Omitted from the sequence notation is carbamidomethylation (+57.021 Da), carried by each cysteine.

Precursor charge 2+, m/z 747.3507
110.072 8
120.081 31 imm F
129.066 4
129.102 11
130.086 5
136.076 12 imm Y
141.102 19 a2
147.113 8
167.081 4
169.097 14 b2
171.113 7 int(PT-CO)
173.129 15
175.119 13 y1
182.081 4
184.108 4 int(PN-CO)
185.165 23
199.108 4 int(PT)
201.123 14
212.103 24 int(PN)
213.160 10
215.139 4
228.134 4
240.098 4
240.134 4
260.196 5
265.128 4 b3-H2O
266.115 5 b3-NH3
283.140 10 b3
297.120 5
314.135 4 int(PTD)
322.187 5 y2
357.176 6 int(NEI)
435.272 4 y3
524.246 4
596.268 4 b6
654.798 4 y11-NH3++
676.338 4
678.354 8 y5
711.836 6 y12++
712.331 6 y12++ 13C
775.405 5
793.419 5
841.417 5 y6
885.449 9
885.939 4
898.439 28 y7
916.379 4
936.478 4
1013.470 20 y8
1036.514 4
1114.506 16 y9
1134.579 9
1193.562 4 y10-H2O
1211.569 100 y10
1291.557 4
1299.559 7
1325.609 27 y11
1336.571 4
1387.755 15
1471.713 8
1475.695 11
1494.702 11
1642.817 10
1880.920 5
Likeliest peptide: APNPTDGYNEIFR
Match probability: 90%
Alternatives: -
Elemental formula: C66H96N18O22 | Theoretical neutral mass: 1492.6947 Da | Error: -5.2 ppm | Bonds covered: 11 of 12 | Source protein: Uncharacterized protein (NEMVEDRAFT_v1g243058, A7S5T2) | Neutral mass: 1492.687 Da | Specificity: one end was not made by the enzyme | Stretches of unproven order: N9-E10

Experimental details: In terms of species, the sample is from Nematostella vectensis. Protease used: trypsin. Measured on Q Exactive. The software merged each recognised isotope cluster into one peak at charge 1.